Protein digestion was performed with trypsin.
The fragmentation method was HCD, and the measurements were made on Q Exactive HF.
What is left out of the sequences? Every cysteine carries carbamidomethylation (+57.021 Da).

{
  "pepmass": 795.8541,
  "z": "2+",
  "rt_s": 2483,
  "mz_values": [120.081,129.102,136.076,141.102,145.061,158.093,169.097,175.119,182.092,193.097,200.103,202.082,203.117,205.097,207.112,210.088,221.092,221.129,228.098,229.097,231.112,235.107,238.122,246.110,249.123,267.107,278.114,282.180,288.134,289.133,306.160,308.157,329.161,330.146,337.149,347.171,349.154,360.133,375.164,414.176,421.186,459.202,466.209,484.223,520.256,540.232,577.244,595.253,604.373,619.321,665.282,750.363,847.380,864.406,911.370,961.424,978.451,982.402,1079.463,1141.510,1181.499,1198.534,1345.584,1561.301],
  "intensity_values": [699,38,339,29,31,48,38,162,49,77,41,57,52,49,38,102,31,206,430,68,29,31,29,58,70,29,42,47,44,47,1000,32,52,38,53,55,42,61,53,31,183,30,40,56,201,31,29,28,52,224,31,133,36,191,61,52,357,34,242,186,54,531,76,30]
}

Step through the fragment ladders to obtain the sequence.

In neutral form, the 2+ precursor at m/z 795.8541 has a mass of 1589.694 Da.

y series | from C-terminus | start H2O + H+ (19.018):
y1 175.119: +156.101 = R
y2 306.160: +131.041 = M
y3 421.186: +115.026 = D
y4 520.256: +99.070 = V
y5 619.321: +99.065 = V
y6 750.363: +131.042 = M
y7 864.406: +114.043 = N
y8 978.451: +114.045 = N
y9 1141.510: +163.059 = Y
y10 1198.534: +57.024 = G
How far from the last y ion to MH+? 392.17 = an unread stretch

The b-ion series, read from the N-terminus, with a start of 1.007 (one proton):
b2 145.061: +144.054 = a gap (could be G + S, in either order)
b3 246.110: +101.049 = T

Across the two ladders, b 246.110 to the complement of y 1198.534: 147.06 = F

From these steps alone: {144.054}TFGYNNMVVDMR.

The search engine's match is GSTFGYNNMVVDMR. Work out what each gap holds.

- GS: calculated 144.053, observed 144.054
The peptide's calculated mass is 1589.697 Da.

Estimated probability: 0.99
Explained peaks:
immonium F	120.081
immonium Y	136.076
b2	145.061
y1-NH3	158.093
y1	175.119
GY-CO internal	193.097
FG internal	205.097
GY internal	221.092
TF-CO internal	221.129
b3-H2O	228.098
TF-H2O internal	231.112
b3	246.110
TF internal	249.123
YN internal	278.114
y2-NH3	289.133
y2	306.160
NNM internal	360.133
b4-H2O	375.164
y3	421.186
NNMV internal	459.202
y4	520.256
b6-H2O	595.253
y5	619.321
y6	750.363
y7-NH3	847.380
y7	864.406
y8-NH3	961.424
y8	978.451
y9	1141.510
y10-NH3	1181.499
y10	1198.534